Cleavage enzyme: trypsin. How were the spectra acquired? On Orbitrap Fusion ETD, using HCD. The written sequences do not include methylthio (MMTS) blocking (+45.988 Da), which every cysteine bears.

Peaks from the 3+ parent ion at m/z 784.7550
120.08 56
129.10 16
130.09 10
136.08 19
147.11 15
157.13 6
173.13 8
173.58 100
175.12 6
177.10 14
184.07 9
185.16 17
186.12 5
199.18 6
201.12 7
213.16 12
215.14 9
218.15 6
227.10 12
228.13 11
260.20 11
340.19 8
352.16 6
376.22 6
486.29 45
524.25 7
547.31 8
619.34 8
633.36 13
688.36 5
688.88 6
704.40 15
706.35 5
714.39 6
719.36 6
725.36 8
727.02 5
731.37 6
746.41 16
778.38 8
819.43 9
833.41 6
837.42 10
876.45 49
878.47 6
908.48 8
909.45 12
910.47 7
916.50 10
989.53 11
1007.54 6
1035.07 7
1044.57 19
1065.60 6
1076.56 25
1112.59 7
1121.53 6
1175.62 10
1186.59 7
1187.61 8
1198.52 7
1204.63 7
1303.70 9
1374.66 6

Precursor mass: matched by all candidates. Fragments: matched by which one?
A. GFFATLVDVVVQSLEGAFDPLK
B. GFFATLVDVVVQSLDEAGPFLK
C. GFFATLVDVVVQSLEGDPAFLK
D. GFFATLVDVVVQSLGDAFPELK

D, that is, GFFATLVDVVVQSLGDAFPELK.

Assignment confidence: 99%
Ion assignments: 120.08: Imm-F, 129.10: y1-H2O, 130.09: y1-NH3, 147.11: y1, 173.13: internal SL-CO, 177.10: a2, 185.16: internal LV-CO, 201.12: internal SL, 213.16: internal LV, 215.14: internal TL, 227.10: internal PE, 228.13: internal VQ, 260.20: y2, 340.19: internal PEL, 352.16: b3, 486.29: y4, 524.25: b5, 633.36: y5, 704.40: y6, 819.43: y7, 833.41: b8-H2O, 876.45: y8, 989.53: y9, 1065.60: y20-H2O++, 1076.56: y10, 1186.59: y11-H2O, 1187.61: y11-NH3, 1204.63: y11, 1303.70: y12